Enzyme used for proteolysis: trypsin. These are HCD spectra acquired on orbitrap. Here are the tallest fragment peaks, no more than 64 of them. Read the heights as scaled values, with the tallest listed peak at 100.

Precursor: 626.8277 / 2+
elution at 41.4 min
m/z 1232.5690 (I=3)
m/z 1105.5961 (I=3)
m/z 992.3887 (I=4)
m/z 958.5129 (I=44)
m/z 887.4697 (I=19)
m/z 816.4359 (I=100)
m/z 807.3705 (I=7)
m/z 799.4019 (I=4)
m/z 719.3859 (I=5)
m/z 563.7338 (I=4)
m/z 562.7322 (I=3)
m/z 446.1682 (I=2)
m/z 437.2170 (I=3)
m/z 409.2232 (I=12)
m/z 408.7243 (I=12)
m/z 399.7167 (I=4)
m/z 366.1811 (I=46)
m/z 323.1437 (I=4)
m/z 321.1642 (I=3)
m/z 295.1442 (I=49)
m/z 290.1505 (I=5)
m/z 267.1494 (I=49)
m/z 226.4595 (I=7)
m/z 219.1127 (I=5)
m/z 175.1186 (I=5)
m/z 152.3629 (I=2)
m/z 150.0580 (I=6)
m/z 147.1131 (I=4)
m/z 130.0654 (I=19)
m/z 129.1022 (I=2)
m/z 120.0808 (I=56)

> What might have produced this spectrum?
FFAAPGTWTVR [85%] or FFAAPGSWTLR [15%]
Different peptides fit this precursor.

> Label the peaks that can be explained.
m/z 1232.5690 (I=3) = none
m/z 1105.5961 (I=3) = y10
m/z 992.3887 (I=4) = none
m/z 958.5129 (I=44) = y9
m/z 887.4697 (I=19) = y8
m/z 816.4359 (I=100) = y7
m/z 807.3705 (I=7) = none
m/z 799.4019 (I=4) = y7-NH3
m/z 719.3859 (I=5) = y6
m/z 563.7338 (I=4) = none
m/z 562.7322 (I=3) = none
m/z 446.1682 (I=2) = none
m/z 437.2170 (I=3) = b4
m/z 409.2232 (I=12) = a4
m/z 408.7243 (I=12) = y7++
m/z 399.7167 (I=4) = y7-H2O++
m/z 366.1811 (I=46) = b3
m/z 323.1437 (I=4) = none
m/z 321.1642 (I=3) = none
m/z 295.1442 (I=49) = b2
m/z 290.1505 (I=5) = int. FAA
m/z 267.1494 (I=49) = a2
m/z 226.4595 (I=7) = none
m/z 219.1127 (I=5) = int. FA
m/z 175.1186 (I=5) = y1
m/z 152.3629 (I=2) = none
m/z 150.0580 (I=6) = none
m/z 147.1131 (I=4) = none
m/z 130.0654 (I=19) = none
m/z 129.1022 (I=2) = none
m/z 120.0808 (I=56) = Imm-F

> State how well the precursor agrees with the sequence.
The theoretical m/z is 626.8273, which gives an error of +0.6 ppm.